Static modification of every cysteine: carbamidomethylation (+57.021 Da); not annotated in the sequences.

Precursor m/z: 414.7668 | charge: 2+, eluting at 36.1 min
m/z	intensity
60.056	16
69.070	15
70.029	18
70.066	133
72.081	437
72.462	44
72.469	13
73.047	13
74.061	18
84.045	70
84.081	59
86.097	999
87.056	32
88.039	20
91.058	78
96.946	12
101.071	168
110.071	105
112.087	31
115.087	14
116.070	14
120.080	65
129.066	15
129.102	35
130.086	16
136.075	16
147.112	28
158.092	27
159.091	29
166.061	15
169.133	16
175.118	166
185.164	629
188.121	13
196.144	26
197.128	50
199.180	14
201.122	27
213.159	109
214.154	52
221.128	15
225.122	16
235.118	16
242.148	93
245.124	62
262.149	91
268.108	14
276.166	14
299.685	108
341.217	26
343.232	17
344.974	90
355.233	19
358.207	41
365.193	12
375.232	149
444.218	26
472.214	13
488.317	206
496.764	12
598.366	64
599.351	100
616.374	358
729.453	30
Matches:
  VIQILSR [low, 50%]
  VLQILSR [low, 50%]
Neutral mass: 827.519 Da
Matched peaks for the leading candidate:
  86.097 imm L/I
  185.164 a2
  72.081 imm V
  616.374 y5
  488.317 y4
  101.071 imm Q
  175.118 y1
  375.232 y3
  213.159 b2
  299.685 y5-H2O++
  599.351 y5-NH3
  242.148 int IQ
  262.149 y2
  84.045 imm Q-NH3
  598.366 y5-H2O
  245.124 y2-NH3
  214.154 int IQ-CO
  358.207 y3-NH3
  112.087 imm R-NH3
  729.453 y6
  158.092 y1-NH3
  201.122 int LS
  341.217 b3
  355.233 int IQI

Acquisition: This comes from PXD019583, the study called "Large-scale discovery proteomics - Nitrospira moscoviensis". Source species: Nitrospira moscoviensis. Sample details: run type: fraction series; strain: M-1; genome: NZ_CP011801.1; material: cells; medium: NOB mineral salts medium with nitrite; setting: membrane bioreactor, steady state; extract: soluble protein fraction, high pH reversed-phase fractionated; fraction: high pH fraction 6. The protein sample was treated with trypsin for digestion. The mass spectrometer used for acquisition was Q Exactive.